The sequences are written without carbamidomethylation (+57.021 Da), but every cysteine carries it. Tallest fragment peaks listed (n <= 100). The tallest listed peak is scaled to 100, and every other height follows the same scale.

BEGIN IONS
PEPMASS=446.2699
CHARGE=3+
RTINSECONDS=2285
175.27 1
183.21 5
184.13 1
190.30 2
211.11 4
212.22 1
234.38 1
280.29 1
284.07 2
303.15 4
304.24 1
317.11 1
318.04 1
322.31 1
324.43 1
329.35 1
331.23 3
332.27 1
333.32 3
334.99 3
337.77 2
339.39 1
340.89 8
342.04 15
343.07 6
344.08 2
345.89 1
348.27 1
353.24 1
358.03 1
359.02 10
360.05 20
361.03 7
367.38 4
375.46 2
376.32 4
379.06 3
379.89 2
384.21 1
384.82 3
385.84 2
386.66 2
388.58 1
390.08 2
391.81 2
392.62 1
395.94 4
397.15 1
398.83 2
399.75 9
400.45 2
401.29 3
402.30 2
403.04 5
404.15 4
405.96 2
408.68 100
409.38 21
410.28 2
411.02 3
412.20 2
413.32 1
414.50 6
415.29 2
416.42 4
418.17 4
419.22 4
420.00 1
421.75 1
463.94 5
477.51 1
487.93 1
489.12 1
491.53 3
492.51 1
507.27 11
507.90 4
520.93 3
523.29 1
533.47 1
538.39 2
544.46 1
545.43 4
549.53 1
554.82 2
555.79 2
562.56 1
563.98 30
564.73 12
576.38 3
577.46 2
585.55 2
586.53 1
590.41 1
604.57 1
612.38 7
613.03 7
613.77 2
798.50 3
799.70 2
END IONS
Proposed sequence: LPLSKPPLGTASR
Probability: 99%
Chemical formula: C60H105N17O17; Mass error: +0.3 ppm; Explained intensity: 41%; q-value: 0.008; Taxon: Gallus gallus; Order taken from the database: L8-T10, A11-R13
Ion assignments: y3 = 333.32; y8 = 798.50; y8^2 = 399.75; y9^2 = 463.94; y10^2 = 507.27; y11^2 = 563.98; y12^2 = 612.38; y12^3 = 408.68; b2 = 211.11; b7^2 = 367.38; a2 = 183.21; y8 isotope = 799.70

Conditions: The sample was prepared from Gallus gallus. Conditions of this sample: strain: Lohmann Tradition laying hens; material: egg vitelline membrane; time: 28 days storage; treatment: storage at 4 °C. Proteins were cut into peptides with trypsin. Run on LTQ Orbitrap Velos. The fragment scans are low resolution (about ±0.5 m/z).